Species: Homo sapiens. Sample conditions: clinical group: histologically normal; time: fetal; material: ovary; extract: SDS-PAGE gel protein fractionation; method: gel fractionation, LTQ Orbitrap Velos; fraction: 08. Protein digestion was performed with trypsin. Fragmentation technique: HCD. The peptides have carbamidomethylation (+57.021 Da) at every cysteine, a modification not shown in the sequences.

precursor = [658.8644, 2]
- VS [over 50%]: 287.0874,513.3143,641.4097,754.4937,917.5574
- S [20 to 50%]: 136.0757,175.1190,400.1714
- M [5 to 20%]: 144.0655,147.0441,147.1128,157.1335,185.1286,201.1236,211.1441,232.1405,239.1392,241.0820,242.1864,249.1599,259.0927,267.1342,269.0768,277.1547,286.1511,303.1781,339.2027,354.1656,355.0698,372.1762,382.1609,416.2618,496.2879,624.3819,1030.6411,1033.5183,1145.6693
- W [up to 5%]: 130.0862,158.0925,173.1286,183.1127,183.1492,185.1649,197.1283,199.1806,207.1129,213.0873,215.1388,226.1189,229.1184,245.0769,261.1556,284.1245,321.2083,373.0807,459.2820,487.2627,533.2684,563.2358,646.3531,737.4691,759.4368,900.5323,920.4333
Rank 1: (+42.01)-EDLYLKPIQR
ID confidence: 0.99
Mods: acetylation on the N-terminus | Formula: C60H97N15O18 | Matched intensity: 80% | Bond coverage: 9 of 9 | From protein: Elongation factor 2 (EEF2, P13639) | Location: 440-449 | Measured neutral mass: 1315.714 Da
Peak labels: 136.08 = imm. Y | 144.07 = a(1) | 158.09 = y(1)-NH3 | 175.12 = y(1) | 183.15 = internal PI-CO | 201.12 = internal DL-CO | 211.14 = internal PI | 229.12 = internal DL | 242.19 = internal LK | 249.16 = internal LY-CO | 259.09 = a(2) | 269.08 = b(2)-H2O | 277.15 = internal LY | 286.15 = y(2)-NH3 | 287.09 = b(2) | 303.18 = y(2) | 321.21 = y(5)^2 | 339.20 = internal PIQ | 372.18 = a(3) | 382.16 = b(3)-H2O | 400.17 = b(3) | 416.26 = y(3) | 459.28 = y(7)^2 | 496.29 = y(4)-NH3 | 513.31 = y(4) | 563.24 = b(4) | 624.38 = y(5)-NH3 | 641.41 = y(5) | 737.47 = y(6)-NH3 | 754.49 = y(6) | 900.53 = y(7)-NH3 | 917.56 = y(7) | 1030.64 = y(8) | 1145.67 = y(9)